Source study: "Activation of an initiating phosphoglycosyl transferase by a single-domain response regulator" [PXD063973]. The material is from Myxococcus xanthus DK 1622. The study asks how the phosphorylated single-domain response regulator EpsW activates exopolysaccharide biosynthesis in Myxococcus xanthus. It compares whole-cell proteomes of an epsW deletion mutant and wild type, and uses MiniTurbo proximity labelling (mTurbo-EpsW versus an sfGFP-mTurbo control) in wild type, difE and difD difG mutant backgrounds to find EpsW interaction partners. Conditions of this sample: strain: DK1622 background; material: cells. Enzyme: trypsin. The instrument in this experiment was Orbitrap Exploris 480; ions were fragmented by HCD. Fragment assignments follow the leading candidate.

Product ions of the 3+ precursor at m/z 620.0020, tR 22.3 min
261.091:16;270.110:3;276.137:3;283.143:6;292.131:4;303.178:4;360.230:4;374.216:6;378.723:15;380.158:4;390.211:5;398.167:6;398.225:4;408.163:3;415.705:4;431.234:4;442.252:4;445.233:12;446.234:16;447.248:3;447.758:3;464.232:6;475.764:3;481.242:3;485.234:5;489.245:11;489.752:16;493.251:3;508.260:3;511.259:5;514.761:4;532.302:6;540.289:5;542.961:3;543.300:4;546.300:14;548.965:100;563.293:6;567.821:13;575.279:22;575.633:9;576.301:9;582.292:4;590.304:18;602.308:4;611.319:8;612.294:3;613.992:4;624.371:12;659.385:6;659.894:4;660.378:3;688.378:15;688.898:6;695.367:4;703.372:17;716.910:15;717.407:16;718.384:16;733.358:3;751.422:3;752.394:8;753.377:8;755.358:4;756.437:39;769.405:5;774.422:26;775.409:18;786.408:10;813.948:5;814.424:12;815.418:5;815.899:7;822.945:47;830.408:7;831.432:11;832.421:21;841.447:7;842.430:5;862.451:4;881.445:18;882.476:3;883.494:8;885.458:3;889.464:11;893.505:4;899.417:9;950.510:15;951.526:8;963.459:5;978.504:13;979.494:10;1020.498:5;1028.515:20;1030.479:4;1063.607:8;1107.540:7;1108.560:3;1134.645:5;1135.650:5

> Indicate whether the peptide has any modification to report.
Yes (deamidation on N4).

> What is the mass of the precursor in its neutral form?
1856.984 Da; that is (m/z − 1.00728) times 3.

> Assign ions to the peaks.
ion	m/z
y3	303.178
y4	390.211
y6	546.300
y7	659.385
y8	756.437
y8^2	378.723
y9	893.505
y9^2	447.248
y10	950.510
y10^2	475.764
y11	1063.607
y11^2	532.302
y12	1134.645
y12^2	567.821
y13^2	624.371
y14^2	659.894
y16^2	716.910
y17^2	774.422
y18^2	822.945
y18^3	548.965
b19^2	842.430
y18-18^2	813.948
y18-17^2	814.424
b17-18^2	769.405
precursor-18^3	613.992
internal PN[Deamidated]G	270.110
internal PN[Deamidated]GGA	398.167
y16^2 isotope	717.407
y12 isotope	1135.650

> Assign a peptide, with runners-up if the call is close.
VNPN[Deamidated]GGAIALGHPLGVSGAR, 85% / something unlisted, 15%